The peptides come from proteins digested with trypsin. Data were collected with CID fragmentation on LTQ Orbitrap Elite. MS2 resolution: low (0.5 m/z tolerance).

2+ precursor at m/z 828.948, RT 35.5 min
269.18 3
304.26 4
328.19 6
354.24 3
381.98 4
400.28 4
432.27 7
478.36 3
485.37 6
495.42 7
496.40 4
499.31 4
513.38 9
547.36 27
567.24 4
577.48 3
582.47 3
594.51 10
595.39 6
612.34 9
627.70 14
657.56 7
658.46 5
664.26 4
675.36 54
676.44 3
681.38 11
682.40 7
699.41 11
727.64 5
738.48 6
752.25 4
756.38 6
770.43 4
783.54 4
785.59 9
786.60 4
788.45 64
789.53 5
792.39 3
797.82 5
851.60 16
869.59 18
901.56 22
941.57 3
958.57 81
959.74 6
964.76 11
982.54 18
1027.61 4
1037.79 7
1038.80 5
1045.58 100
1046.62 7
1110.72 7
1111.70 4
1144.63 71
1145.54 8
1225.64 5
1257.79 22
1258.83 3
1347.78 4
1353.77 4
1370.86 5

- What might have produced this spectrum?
    GQTLIVSGIIQDQER [0.99]

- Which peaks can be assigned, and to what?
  [(304.26, "y2 +ER"), (432.27, "y3 +Q"), (547.36, "y4 +D"), (675.36, "y5 +Q"), (788.45, "y6 +I"), (901.56, "y7 +I"), (958.57, "y8 +G"), (1045.58, "y9 +S"), (1144.63, "y10 +V"), (1257.79, "y11 +I"), (1370.86, "y12 +L"), (400.28, "b4"), (513.38, "b5 +I"), (612.34, "b6 +V"), (699.41, "b7 +S"), (756.38, "b8 +G"), (869.59, "b9 +I"), (982.54, "b10 +I"), (1110.72, "b11 +Q"), (1225.64, "b12 +D"), (770.43, "y6-H2O"), (941.57, "y8-NH3"), (1027.61, "y9-H2O"), (269.18, "b3-H2O"), (495.42, "b5-H2O"), (594.51, "b6-H2O"), (681.38, "b7-H2O"), (738.48, "b8-H2O"), (851.60, "b9-H2O"), (964.76, "b10-H2O"), (485.37, "a5"), (676.44, "y5 13C"), (789.53, "y6 13C"), (959.74, "y8 13C"), (1046.62, "y9 13C"), (1111.70, "b11 13C"), (1145.54, "y10 13C"), (1258.83, "y11 13C")]

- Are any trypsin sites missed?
  No.

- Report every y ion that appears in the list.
  y2, y3, y4, y5, y6, y7, y8, y9, y10, y11 and y12.

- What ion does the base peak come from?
  The ion at m/z 1045.58 is y9, corresponding to the last 9 residues (SGIIQDQER), charge 1+.